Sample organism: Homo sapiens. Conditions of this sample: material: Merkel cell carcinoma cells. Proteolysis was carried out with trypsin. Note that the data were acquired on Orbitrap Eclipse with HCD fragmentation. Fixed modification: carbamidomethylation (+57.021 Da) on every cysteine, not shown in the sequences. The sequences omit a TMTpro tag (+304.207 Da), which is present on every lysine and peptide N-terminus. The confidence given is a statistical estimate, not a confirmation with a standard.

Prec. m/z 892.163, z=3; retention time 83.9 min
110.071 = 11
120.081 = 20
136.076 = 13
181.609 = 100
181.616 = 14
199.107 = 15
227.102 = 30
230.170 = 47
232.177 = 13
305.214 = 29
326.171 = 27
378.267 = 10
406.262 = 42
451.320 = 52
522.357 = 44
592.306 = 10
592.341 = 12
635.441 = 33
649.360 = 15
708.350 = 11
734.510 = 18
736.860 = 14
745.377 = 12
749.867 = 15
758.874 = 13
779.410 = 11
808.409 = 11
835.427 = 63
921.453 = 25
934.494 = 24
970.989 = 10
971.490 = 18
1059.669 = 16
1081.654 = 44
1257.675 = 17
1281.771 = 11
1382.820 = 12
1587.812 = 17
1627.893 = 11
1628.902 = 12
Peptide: TWGADVINMTTVPEVVLAK, carrying a sodium ion in place of a proton (+21.982 Da) at an undetermined site, probability 0.90
Protein: S-methyl-5'-thioadenosine phosphorylase (MTAP, Q13126)
Location: 188-206
Protein's organism: Homo sapiens
Measured neutral mass: 2673.467 Da
Peak annotations:
b_5: 835.427
y_1: 451.320
y_2: 522.357
y_7: 1081.654
b_1: 406.262
y_3: 635.441
tag ion: 305.214
b_6: 934.494
y_4: 734.510
b_3: 649.360
b_2: 592.341
y_10: 1382.820
y_12 isotope: 1628.902
y_9: 1281.771
y_12: 1627.893
a_1: 378.267